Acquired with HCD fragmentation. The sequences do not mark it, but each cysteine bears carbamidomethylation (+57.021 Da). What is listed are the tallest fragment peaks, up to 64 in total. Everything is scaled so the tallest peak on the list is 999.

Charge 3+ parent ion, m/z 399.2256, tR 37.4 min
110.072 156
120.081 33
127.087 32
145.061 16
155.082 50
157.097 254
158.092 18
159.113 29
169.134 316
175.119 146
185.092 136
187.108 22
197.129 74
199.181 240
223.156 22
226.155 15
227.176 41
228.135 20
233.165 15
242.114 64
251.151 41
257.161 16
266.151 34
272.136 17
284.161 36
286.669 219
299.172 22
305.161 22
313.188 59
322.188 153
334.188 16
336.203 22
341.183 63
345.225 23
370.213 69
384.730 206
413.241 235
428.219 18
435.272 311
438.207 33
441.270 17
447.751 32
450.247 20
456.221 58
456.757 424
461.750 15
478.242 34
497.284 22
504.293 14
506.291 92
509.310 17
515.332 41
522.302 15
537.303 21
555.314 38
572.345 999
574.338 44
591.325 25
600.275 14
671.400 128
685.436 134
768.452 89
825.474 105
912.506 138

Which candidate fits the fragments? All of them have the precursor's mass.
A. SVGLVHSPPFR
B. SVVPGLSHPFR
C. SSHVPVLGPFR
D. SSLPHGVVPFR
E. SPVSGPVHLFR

E.

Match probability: 0.99
Matched peaks:
| m/z | ion |
|---|---|
| 110.07 | immonium H |
| 120.08 | immonium F |
| 127.09 | int GP-CO |
| 145.06 | int SG |
| 155.08 | int GP |
| 157.10 | a2 |
| 158.09 | y1-NH3 |
| 159.11 | int VS-CO |
| 169.13 | int PV-CO |
| 175.12 | y1 |
| 185.09 | b2 |
| 187.11 | int VS |
| 197.13 | int PV |
| 223.16 | int HL-CO |
| 242.11 | int SGP |
| 251.15 | int HL |
| 266.15 | b3-H2O |
| 284.16 | b3 |
| 286.67 | y4++ |
| 305.16 | y2-NH3 |
| 322.19 | y2 |
| 334.19 | int PVH |
| 336.20 | y5++ |
| 341.18 | int PVSG |
| 370.21 | y10+++ |
| 384.73 | y6++ |
| 413.24 | y7++ |
| 428.22 | b5 |
| 435.27 | y3 |
| 447.75 | y8-H2O++ |
| 456.76 | y8++ |
| 497.28 | y9-H2O++ |
| 506.29 | y9++ |
| 537.30 | int PVSGPV |
| 671.40 | y5 |
| 768.45 | y6 |
| 825.47 | y7 |
| 912.51 | y8 |